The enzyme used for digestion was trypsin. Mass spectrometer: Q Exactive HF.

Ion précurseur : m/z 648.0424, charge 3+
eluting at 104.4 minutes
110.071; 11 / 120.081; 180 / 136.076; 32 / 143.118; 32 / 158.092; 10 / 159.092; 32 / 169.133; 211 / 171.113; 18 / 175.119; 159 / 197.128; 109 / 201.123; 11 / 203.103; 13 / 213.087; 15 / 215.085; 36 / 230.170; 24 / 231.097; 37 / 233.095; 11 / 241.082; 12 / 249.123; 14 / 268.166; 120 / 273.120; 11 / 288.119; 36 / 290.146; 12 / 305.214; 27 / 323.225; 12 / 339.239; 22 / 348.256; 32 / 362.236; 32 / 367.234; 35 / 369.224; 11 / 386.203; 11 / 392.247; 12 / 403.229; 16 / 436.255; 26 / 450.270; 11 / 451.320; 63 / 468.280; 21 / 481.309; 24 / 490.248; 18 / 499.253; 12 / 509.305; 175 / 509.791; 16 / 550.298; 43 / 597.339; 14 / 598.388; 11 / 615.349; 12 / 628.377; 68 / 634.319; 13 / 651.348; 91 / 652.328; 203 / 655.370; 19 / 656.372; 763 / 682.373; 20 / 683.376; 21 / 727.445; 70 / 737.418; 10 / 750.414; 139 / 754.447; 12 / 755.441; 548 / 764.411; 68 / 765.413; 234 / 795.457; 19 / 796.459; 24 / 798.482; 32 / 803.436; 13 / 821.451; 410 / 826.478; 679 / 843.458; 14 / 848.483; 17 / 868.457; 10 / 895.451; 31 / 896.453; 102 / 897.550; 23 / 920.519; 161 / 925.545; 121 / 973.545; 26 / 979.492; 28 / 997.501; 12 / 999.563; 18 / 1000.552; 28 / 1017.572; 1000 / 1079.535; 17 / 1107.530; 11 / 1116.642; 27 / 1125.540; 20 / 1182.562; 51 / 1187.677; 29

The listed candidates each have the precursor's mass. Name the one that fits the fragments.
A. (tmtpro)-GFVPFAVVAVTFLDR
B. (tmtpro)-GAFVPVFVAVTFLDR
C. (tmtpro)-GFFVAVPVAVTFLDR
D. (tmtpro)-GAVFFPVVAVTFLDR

C; (tmtpro)-GFFVAVPVAVTFLDR.

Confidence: 0.99
Peak labels: {"175.119": "y1", "290.146": "y2", "403.229": "y3", "550.298": "y4", "651.348": "y5", "750.414": "y6", "821.451": "y7", "920.519": "y8", "1017.572": "y9", "1116.642": "y10", "1187.677": "y11", "362.236": "b1", "509.305": "b2", "656.372": "b3", "755.441": "b4", "826.478": "b5", "925.545": "b6", "158.092": "y1-NH3", "273.120": "y2-NH3", "386.203": "y3-NH3", "634.319": "y5-NH3", "803.436": "y7-H2O", "999.563": "y9-H2O", "1000.552": "y9-NH3", "481.309": "a2", "628.377": "a3", "727.445": "a4", "798.482": "a5", "897.550": "a6", "143.118": "int. VA-CO", "169.133": "int. VP-CO", "171.113": "int. VA", "197.128": "int. VP", "201.123": "int. VT", "249.123": "int. TF", "268.166": "int. AVP", "367.234": "int. VAVP", "468.280": "int. PVAVT", "615.349": "int. PVAVTF", "120.081": "imm F", "305.214": "cleaved tag"}